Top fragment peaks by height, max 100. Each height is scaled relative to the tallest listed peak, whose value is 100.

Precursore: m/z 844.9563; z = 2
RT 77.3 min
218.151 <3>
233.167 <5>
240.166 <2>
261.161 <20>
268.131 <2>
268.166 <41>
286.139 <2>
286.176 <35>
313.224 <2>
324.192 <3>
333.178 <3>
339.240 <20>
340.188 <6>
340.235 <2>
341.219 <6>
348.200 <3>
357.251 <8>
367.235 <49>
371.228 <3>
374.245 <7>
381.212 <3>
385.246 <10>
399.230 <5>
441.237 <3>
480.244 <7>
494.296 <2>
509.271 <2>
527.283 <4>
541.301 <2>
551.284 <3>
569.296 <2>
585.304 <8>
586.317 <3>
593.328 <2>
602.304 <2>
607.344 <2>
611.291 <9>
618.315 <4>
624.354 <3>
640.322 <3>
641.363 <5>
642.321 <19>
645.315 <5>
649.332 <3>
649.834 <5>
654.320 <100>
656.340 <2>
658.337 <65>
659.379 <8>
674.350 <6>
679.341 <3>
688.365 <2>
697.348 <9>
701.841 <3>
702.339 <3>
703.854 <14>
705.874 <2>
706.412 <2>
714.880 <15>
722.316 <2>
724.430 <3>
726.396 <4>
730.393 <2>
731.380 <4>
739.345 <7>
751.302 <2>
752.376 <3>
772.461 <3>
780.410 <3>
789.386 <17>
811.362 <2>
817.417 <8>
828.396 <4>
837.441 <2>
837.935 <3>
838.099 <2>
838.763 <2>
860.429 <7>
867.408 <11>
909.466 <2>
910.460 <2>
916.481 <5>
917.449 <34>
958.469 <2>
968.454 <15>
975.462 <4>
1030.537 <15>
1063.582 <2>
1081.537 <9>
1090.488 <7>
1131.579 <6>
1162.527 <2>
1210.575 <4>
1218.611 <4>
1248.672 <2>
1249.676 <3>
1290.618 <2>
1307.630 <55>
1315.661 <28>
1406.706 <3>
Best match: LFIPSTIGAFGPESPR, 99%
Intensity explained: 33%
Backbone bonds with an ion: 10 of 15
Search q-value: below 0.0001
Observed mass: 1687.898 Da
Peak assignments: [(233.167, "a2"), (261.161, "b2"), (268.131, "internal PST-H2O"), (286.139, "internal PST"), (374.245, "b3"), (527.283, "internal PSTIGA"), (585.304, "y5"), (641.363, "b6-H2O"), (642.321, "y6"), (649.332, "y13-H2O++"), (649.834, "y13-H2O++ isotope"), (658.337, "y13++"), (659.379, "b6"), (705.874, "y14-H2O++"), (714.880, "y14++"), (772.461, "b7"), (789.386, "y7"), (860.429, "y8"), (917.449, "y9"), (1030.537, "y10"), (1131.579, "y11"), (1218.611, "y12"), (1315.661, "y13")]

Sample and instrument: Sampled organism(s): Adineta vaga. Sample conditions: material: whole animal soluble protein extract. The sample was digested using trypsin. For these measurements the instrument was timsTOF Pro.